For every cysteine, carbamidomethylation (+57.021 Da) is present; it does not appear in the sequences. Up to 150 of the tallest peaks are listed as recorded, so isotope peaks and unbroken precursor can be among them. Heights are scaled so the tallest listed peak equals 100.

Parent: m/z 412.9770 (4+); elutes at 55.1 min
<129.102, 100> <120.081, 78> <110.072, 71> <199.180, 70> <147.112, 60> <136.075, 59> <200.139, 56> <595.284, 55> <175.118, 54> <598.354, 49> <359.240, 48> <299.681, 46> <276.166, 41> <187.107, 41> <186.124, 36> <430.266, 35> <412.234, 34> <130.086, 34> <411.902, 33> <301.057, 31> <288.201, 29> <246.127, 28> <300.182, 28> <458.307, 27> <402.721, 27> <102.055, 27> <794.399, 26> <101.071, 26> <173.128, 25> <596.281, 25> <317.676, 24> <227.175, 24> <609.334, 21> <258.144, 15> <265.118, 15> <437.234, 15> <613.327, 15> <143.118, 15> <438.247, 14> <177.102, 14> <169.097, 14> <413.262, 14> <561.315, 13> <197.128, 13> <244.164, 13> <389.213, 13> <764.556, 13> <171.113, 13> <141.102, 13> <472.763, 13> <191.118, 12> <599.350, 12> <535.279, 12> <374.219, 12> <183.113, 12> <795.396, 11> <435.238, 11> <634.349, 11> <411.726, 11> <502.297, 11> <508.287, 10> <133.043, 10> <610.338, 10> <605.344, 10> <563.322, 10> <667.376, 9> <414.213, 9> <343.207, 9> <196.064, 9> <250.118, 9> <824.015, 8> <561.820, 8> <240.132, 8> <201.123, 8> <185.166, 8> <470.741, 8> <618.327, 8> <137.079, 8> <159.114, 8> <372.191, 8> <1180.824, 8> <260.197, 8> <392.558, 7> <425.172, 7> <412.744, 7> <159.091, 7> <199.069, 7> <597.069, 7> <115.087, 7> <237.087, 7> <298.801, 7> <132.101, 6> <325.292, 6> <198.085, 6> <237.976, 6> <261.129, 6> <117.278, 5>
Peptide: HFIHVLQSGQINQK 99%
Calculated monoisotopic mass: 1647.8845 Da
Precursor error: -3.4 ppm
Matched peaks:
147.11,y1 +K
389.21,y3 +NQ
502.30,y4 +I
508.29,y9²⁺
535.28,b4
634.35,b5 +V
317.68,b5²⁺
374.22,b6²⁺ +L
438.25,b7²⁺ +Q
129.10,y1-H2O
130.09,y1-NH3
258.14,y2-NH3
372.19,y3-NH3
613.33,y5-NH3
472.76,b8-H2O²⁺
101.07,Q immonium
110.07,H immonium
120.08,F immonium

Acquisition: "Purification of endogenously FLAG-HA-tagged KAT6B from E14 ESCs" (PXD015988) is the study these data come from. This one is from Mus musculus. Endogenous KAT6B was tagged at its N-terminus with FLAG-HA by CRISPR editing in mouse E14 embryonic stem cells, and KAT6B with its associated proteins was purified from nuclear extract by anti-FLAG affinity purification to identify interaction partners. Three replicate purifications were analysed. Sample conditions: strain: E14 embryonic stem cells; material: nuclear extract; genotype: endogenous N-terminal FLAG-HA-tagged Kat6b; treatment: FLAG affinity purification, bait KAT6B; extract: anti-FLAG pull-down eluate, in-gel trypsin digest. Enzymatic digestion was performed using trypsin. Note that the data were acquired on Orbitrap Fusion Lumos with HCD fragmentation.